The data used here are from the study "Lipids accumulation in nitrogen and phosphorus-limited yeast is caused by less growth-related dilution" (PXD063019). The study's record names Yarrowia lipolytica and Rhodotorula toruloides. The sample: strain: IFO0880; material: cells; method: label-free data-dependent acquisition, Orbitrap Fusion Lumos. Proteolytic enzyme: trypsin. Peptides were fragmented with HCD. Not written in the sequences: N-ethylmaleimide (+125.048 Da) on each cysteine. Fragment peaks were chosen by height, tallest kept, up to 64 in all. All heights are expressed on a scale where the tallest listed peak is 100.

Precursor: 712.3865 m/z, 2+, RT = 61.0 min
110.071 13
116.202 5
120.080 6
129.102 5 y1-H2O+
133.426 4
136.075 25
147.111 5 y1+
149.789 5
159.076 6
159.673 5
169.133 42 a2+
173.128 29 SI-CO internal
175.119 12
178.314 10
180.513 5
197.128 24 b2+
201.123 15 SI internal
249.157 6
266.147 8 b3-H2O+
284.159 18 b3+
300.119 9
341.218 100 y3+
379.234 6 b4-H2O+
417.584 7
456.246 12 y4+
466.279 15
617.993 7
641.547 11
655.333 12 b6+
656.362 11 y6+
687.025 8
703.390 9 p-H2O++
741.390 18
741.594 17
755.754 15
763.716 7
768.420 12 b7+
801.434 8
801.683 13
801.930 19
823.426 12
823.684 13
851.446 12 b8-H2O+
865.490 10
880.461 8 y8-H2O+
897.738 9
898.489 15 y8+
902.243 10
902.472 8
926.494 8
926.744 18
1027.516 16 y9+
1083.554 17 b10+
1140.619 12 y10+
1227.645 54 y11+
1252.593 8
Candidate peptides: {"PVSIEEITVDPPK": "99%"}
Mods: none
Molecular formula: C64H106N14O22
Precursor error: -1.5 ppm
Intensity explained: 56%
Precursor neutral mass: 1422.758 Da
Order taken from the database: P1-V2, T8-V9